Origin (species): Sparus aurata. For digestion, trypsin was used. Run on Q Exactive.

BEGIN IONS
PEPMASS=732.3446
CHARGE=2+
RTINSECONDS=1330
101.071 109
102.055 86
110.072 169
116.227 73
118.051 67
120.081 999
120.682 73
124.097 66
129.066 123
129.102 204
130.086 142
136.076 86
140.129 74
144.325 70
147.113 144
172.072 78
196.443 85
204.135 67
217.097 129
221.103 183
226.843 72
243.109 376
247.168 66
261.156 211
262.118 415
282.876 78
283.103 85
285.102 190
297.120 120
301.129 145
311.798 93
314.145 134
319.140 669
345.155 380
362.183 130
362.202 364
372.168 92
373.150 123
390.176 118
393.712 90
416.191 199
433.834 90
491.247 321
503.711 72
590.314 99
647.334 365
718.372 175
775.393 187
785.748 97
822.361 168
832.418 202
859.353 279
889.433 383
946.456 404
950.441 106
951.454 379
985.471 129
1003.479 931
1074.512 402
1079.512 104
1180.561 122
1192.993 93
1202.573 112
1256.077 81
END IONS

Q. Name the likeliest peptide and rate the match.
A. FNGAAGGGGGAGVETGGK - 99%

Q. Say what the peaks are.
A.
147.113 y1
204.135 y2
261.156 y3
362.202 y4
491.247 y5
590.314 y6
647.334 y7
718.372 y8
775.393 y9
832.418 y10
889.433 y11
946.456 y12
1003.479 y13
1074.512 y14
1202.573 y16
262.118 b2
319.140 b3
390.176 b4
129.102 y1-H2O
130.086 y1-NH3
985.471 y13-H2O
301.129 b3-H2O
372.168 b4-H2O
373.150 b4-NH3
362.183 a4
101.071 int(GA-CO)
129.066 int(GA)
172.072 int(NG)
243.109 int(NGA)
314.145 int(NGAA)
102.055 immonium E
120.081 immonium F

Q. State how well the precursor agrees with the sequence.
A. The computed m/z is 732.3473; the error is therefore -3.7 ppm.